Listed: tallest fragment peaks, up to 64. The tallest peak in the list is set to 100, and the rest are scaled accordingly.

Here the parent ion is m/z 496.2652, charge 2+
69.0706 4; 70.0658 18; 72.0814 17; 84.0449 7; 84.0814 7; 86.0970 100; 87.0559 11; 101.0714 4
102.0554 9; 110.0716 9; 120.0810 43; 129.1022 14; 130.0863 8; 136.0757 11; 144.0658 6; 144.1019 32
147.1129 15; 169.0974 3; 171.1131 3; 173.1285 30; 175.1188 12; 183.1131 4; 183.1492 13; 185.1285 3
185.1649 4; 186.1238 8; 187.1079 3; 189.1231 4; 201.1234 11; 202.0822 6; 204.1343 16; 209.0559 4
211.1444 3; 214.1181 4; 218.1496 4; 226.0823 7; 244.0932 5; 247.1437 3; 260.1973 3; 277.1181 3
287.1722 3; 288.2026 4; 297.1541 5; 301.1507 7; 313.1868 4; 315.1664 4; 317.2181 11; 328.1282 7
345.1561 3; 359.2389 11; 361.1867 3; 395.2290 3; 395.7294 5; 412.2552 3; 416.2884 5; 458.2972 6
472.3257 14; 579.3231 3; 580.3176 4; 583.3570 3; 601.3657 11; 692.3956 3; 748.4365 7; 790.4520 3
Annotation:
175.1188: y1
288.2026: y2
359.2389: y3
472.3257: y4
601.3657: y5
748.4365: y6
244.0932: b2
583.3570: y5-H2O
226.0823: b2-H2O
102.0554: a1
84.0449: E-H2O immonium
86.0970: L/I immonium
87.0559: N immonium
120.0810: F immonium
Candidate: ENFELALR
Certainty: confident
Mods: none
Elemental formula: C44H70N12O14
Calculated mass: 990.5134 Da
Precursor error: +2.4 ppm
Explained intensity: 41%
Organism: Caenorhabditis elegans

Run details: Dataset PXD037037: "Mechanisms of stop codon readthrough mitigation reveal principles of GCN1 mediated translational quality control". The study covers Caenorhabditis elegans and Homo sapiens. Worm lysates were used for GFP-Trap or UV-crosslinked biotinylated-probe mRNA pull-down. Bound proteins were digested on-bead with the iST kit (trypsin) and measured label-free on a Q Exactive HF. The enzyme used for digestion was trypsin. MS instrument: Q Exactive HF | fragmentation: HCD.